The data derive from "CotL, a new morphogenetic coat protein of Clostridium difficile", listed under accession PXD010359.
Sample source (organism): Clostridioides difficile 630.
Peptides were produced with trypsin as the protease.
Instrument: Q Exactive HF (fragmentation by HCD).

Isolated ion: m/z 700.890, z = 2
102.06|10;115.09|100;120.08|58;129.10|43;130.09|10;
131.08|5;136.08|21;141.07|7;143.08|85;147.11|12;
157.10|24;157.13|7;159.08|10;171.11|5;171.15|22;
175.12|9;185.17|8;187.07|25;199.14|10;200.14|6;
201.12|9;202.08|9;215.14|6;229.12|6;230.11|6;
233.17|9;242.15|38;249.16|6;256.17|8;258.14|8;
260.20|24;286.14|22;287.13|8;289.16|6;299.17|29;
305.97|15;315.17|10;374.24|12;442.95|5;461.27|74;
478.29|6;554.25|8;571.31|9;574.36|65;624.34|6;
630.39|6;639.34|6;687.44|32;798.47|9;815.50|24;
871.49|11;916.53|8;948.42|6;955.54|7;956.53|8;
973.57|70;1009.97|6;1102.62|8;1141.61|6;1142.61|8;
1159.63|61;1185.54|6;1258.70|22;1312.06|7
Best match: [Carbamyl]-VVGEGTQILSNLK [80%]
Precursor neutral mass: 1399.765 Da
Explained peaks: 102.06 -> imm E; 115.09 -> a1; 129.10 -> y1-18; 130.09 -> y1-17; 131.08 -> int GT-28; 141.07 -> int GT-18; 143.08 -> b1; 147.11 -> y1; 157.10 -> int VG; 159.08 -> int GT; 187.07 -> int GE; 201.12 -> int LS; 202.08 -> int SN; 230.11 -> int TQ; 242.15 -> b2; 260.20 -> y2; 286.14 -> int VGE; 287.13 -> int GTQ; 299.17 -> b3; 315.17 -> int LSN; 374.24 -> y3; 461.27 -> y4; 478.29 -> y9-18^2; 571.31 -> y11-18^2; 574.36 -> y5; 687.44 -> y6; 798.47 -> y7-17; 815.50 -> y7; 956.53 -> y9-17; 973.57 -> y9; 1102.62 -> y10; 1142.61 -> y11-17; 1159.63 -> y11; 1258.70 -> y12